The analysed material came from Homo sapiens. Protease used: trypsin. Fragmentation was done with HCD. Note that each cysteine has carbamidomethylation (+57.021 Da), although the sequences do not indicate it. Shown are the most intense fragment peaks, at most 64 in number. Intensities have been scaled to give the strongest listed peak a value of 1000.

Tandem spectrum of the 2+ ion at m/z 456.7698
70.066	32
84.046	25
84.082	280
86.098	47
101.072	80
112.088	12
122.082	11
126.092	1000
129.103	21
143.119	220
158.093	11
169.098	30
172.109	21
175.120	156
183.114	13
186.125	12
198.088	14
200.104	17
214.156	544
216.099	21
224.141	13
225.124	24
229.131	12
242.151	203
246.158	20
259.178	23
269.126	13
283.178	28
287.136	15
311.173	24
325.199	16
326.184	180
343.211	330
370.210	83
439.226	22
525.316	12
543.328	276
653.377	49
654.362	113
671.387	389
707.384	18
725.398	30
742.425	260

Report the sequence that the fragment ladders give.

A neutral mass of 911.525 Da follows from the precursor at m/z 456.7698 with charge 2+.

y-ion ladder, read starting at the C-terminus, from H2O plus a proton (19.018):
y1 175.120: +156.102 = R
y2 246.158: +71.038 = A
y3 343.211: +97.053 = P
y5 543.328: +200.117 = a gap (could be L/I + S, or T + V, in either order)
y6 671.387: +128.059 = Q
y7 742.425: +71.038 = A
Last y -> MH+ (whole peptide): 170.11 = a gap (could be A + V, or G + L/I, in either order)

In the b series, reading runs from the N-terminus and begins at a proton (1.007):
b2 242.151: +241.144 = a gap (could be L/I + Q, in either order)
b3 370.210: +128.059 = Q

Putting the steps together: [170.11 Da]AQ[200.117 Da]PAR. This is not a full sequence.

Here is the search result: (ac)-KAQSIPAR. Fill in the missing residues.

170.11: (ac)-K, 170.106 by calculation
200.117: SI, 200.116 by calculation
Peptide mass: 911.519 Da (calculated).

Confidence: 99%
Annotated peaks: 70.066 (Imm-P), 84.046 (Imm-Q-NH3), 84.082 (Imm-K-NH3), 86.098 (Imm-L/I), 101.072 (Imm-Q), 112.088 (Imm-R-NH3), 143.119 (a1), 158.093 (y1-NH3), 169.098 (internal PA), 172.109 (internal AQ-CO), 175.120 (y1), 198.088 (internal QS-H2O), 200.104 (internal AQ), 214.156 (a2), 216.099 (internal QS), 224.141 (b2-H2O), 225.124 (b2-NH3), 229.131 (y2-NH3), 242.151 (b2), 246.158 (y2), 269.126 (internal AQS-H2O), 287.136 (internal AQS), 325.199 (y3-H2O), 326.184 (y3-NH3), 343.211 (y3), 370.210 (b3), 525.316 (y5-H2O), 543.328 (y5), 653.377 (y6-H2O), 654.362 (y6-NH3), 671.387 (y6), 725.398 (y7-NH3), 742.425 (y7)